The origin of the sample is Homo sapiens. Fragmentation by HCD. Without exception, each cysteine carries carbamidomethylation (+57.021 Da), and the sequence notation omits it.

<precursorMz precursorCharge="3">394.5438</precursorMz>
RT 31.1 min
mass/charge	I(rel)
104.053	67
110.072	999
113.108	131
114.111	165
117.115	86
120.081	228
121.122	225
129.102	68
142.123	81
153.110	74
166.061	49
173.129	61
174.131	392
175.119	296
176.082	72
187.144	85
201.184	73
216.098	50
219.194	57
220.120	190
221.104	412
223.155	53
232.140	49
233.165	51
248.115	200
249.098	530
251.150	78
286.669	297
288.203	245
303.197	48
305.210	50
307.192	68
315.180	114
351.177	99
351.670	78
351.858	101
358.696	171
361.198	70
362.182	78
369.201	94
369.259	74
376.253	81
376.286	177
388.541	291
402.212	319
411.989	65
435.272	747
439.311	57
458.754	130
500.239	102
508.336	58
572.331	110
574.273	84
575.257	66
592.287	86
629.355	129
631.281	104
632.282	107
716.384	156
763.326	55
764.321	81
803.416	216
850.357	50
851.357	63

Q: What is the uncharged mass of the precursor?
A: The value is 1180.610 Da, the product of (m/z − 1.00728) and 3.

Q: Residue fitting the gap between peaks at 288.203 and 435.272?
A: The difference is 147.069, which corresponds to phenylalanine (F), residue mass 147.068.

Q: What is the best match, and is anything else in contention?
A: {"QHLSSGHFLR": 0.99}

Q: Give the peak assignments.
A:
- imm. H, 110.072
- imm. F, 120.081
- y1, 175.119
- HL-CO internal, 223.155
- b2-H2O, 248.115
- b2-NH3, 249.098
- HL internal, 251.150
- y4^2+, 286.669
- y2, 288.203
- y5^2+, 315.180
- y9^3+, 351.858
- y6^2+, 358.696
- b3-H2O, 361.198
- b3-NH3, 362.182
- p-H2O^3+, 388.541
- y7^2+, 402.212
- y3, 435.272
- y8^2+, 458.754
- y4, 572.331
- b6-H2O, 592.287
- y5, 629.355
- y6, 716.384
- y7, 803.416